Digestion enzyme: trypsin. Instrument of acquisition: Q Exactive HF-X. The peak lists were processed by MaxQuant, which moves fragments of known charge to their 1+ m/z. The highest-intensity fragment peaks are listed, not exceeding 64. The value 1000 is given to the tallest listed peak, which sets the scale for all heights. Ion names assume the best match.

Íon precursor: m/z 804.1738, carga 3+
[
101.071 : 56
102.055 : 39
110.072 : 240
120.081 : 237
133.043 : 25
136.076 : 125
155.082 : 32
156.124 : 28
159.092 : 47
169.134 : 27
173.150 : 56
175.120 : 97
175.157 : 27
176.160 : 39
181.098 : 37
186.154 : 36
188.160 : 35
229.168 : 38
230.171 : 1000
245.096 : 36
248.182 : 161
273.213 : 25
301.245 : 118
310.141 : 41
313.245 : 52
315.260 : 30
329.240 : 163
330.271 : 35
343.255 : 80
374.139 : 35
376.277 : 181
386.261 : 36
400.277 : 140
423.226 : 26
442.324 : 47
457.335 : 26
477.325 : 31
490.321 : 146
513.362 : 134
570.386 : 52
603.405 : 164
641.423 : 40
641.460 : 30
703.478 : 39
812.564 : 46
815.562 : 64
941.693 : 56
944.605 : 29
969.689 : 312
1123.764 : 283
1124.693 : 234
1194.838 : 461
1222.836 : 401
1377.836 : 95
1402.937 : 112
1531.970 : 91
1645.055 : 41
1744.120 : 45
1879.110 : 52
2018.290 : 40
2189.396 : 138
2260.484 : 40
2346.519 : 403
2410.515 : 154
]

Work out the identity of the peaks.
y1 at 376.277 | y2 at 490.321 | y3 at 603.405 | y5 at 815.562 | y6 at 944.605 | b1 at 329.240 | b2 at 400.277 | b3 at 513.362 | b5 at 969.689 | b7 at 1123.764 | b8 at 1222.836 | y8-CH4SO at 1124.693 | y11-CH4SO at 1377.836 | y15-CH4SO at 2018.290 | b11-CH4SO at 1531.970 | b12-CH4SO at 1645.055 | b13-CH4SO at 1744.120 | a1 at 301.245 | a5 at 941.693 | a8 at 1194.838 | precursor at 2410.515 | int. PM[Oxidation]E at 374.139 | int. AIVK[TMT6plex] at 641.460 | E immonium at 102.055 | whole tag at 230.171

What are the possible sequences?
[TMT6plex]-VAIVK[TMT6plex]PGVPM[Oxidation]EIVLNK[TMT6plex], 0.99

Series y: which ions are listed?
y1, y2, y3, y5 and y6.